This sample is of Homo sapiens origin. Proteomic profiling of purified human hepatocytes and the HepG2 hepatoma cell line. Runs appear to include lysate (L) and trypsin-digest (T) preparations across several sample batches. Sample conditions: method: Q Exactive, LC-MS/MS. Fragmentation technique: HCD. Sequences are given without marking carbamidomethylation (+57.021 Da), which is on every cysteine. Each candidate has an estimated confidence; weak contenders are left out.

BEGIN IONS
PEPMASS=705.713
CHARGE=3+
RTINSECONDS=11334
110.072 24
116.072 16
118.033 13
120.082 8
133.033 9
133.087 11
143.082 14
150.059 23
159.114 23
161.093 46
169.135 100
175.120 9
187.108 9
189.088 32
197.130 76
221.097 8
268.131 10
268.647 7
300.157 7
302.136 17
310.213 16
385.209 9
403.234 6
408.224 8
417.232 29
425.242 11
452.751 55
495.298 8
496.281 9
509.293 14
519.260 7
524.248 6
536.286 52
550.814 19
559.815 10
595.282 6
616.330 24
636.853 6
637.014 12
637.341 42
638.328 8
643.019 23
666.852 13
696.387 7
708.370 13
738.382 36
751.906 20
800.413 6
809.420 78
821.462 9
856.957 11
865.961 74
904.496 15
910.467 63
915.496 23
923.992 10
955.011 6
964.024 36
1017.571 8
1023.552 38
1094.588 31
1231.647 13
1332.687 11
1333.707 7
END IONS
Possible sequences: {"TSPVIDAVTHALTATTPYTR": "99%"}
Formula: C93H151N25O31
Calculated monoisotopic mass: 2114.1008 Da
Backbone bonds with an ion: 13 of 19
Protein: D-beta-hydroxybutyrate dehydrogenase, mitochondrial (BDH1, Q02338)
Position in protein: 295-314
Taxon: Homo sapiens
Order not fixed by the main ion series: T1-S2, I5-D6, A7-V8, P17-T19
Identified fragments: 169.135 is int PV-CO, 809.420 is y7, 197.130 is int PV, 865.961 is y16^2+, 910.467 is y8, 536.286 is y4, 161.093 is a2, 1023.552 is y9, 738.382 is y6, 964.024 is y18^2+, 189.088 is b2, 1094.588 is y10, 110.072 is H immonium, 616.330 is y11^2+, 915.496 is y17^2+, 643.019 is y18^3+, 751.906 is y14^2+, 310.213 is int PVI, 666.852 is y12^2+, 1231.647 is y11, 1332.687 is y12, 425.242 is int PVID, 856.957 is y16-H2O^2+, 268.131 is b3-H2O, 175.120 is y1, 496.281 is int PVIDA, 385.209 is b4, 268.647 is y4^2+, 300.157 is int IDA, 519.260 is y4-NH3, 955.011 is y18-H2O^2+, 800.413 is y15-H2O^2+